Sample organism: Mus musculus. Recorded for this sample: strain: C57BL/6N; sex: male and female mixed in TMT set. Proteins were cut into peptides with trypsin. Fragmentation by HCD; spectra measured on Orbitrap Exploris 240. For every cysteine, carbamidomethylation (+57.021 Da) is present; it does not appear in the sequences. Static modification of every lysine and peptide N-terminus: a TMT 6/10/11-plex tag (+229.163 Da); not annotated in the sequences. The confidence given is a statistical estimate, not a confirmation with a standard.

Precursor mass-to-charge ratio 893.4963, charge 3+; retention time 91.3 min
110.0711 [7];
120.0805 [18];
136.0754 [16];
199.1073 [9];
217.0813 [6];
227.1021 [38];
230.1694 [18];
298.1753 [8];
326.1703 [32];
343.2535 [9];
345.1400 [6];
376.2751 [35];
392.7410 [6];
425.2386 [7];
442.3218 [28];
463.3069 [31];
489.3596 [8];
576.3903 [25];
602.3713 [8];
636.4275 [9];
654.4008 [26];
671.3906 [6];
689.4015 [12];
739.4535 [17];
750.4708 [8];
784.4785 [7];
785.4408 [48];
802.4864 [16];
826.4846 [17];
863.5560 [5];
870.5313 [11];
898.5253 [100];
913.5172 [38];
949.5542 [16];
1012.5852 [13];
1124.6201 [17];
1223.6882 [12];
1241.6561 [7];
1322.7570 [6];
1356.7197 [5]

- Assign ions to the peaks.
  y1 +K = 376.2751; y2 +S = 463.3069; y3 +L = 576.3903; y4 +Y = 739.4535; y5 +S = 826.4846; y6 +S = 913.5172; y7 +V = 1012.5852; y10 +SEQ = 1356.7197; b1 +L = 343.2535; b2 +V = 442.3218; b4 +PD = 654.4008; b5 +M = 785.4408; b6 +I = 898.5253; b8 +PE = 1124.6201; b9 +V = 1223.6882; b10 +V = 1322.7570; a6 = 870.5313; internal-PE-CO = 199.1073; internal-SE = 217.0813; internal-PE = 227.1021; internal-PEV = 326.1703; internal-SEQ = 345.1400; internal-PEVV = 425.2386; immonium Y = 136.0754; intact tag = 230.1694

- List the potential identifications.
  LVPDMIPEVVSEQVSSYLSK
Confidence: 99%
Close rivals: -